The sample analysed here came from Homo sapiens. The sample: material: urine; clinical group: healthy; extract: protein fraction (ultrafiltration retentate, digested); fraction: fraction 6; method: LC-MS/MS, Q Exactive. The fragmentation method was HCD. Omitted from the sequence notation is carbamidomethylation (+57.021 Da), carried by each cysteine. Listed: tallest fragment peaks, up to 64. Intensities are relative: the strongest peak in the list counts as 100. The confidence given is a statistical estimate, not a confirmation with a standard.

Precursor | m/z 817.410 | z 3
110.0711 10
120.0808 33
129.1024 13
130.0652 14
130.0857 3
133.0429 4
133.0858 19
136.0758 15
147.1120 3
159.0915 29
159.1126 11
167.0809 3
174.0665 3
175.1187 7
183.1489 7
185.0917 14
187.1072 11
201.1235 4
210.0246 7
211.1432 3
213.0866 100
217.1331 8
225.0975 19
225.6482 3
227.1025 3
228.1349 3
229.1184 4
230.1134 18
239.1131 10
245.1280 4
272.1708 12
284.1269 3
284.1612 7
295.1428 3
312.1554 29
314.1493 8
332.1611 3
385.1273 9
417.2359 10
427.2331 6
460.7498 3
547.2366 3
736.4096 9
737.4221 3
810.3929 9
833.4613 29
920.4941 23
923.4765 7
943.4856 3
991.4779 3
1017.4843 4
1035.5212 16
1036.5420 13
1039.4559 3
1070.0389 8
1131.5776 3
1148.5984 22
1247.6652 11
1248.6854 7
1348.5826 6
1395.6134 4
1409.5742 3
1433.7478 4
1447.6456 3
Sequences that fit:
1. PDVPFSICTWVIDSPPHQQVK 99%
Modified residues: only the fixed ones
Molecular formula: C112H168N28O32S
Explained intensity: 63%
Neutral mass: 2449.208 Da
Explained peaks: 110.0711: Imm-H, 120.0808: Imm-F, 129.1024: y1-H2O, 130.0857: y1-NH3, 133.0429: Imm-C(cam), 147.1120: y1, 159.0915: Imm-W, 185.0917: a2, 201.1235: SI internal, 213.0866: b2, 217.1331: PF-CO internal, 228.1349: QV internal, 229.1184: ID internal, 245.1280: PF internal, 284.1612: a3, 312.1554: b3, 314.1493: PFS-H2O internal, 332.1611: PFS internal, 417.2359: y7 2+, 460.7498: y8 2+, 547.2366: CTWV internal, 736.4096: y6, 833.4613: y7, 920.4941: y8, 1035.5212: y9, 1070.0389: y18 2+, 1131.5776: y10-NH3, 1148.5984: y10, 1247.6652: y11, 1433.7478: y12